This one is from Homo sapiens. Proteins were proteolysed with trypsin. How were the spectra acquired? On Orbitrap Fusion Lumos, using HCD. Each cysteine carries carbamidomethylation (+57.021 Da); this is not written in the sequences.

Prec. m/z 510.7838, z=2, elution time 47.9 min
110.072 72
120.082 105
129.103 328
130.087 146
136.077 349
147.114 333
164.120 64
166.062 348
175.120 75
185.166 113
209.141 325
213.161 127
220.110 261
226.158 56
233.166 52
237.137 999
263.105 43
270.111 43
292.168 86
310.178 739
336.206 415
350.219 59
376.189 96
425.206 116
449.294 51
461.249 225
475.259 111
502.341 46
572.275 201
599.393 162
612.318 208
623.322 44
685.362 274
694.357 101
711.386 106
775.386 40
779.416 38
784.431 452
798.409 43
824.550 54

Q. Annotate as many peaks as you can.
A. 147.11 [y1 +K], 310.18 [y2 +Y], 425.21 [y3 +N[+0.9840]], 572.28 [y4 +F], 685.36 [y5 +I], 784.43 [y6 +V], 461.25 [y7++ +H], 237.14 [b2 +VH], 336.21 [b3 +V], 449.29 [b4 +I], 711.39 [b6 +FN[+0.9840]], 129.10 [y1-H2O], 130.09 [y1-NH3], 292.17 [y2-H2O], 694.36 [b6-NH3], 209.14 [a2], 185.17 [int VI-CO], 213.16 [int VI], 263.11 [int FN[+0.9840]], 350.22 [int HVI], 376.19 [int IFN[+0.9840]], 475.26 [int VIFN[+0.9840]], 110.07 [imm. H], 120.08 [imm. F], 136.08 [imm. Y]

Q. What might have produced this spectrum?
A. VHVIFN[+0.9840]YK
Conf.: very high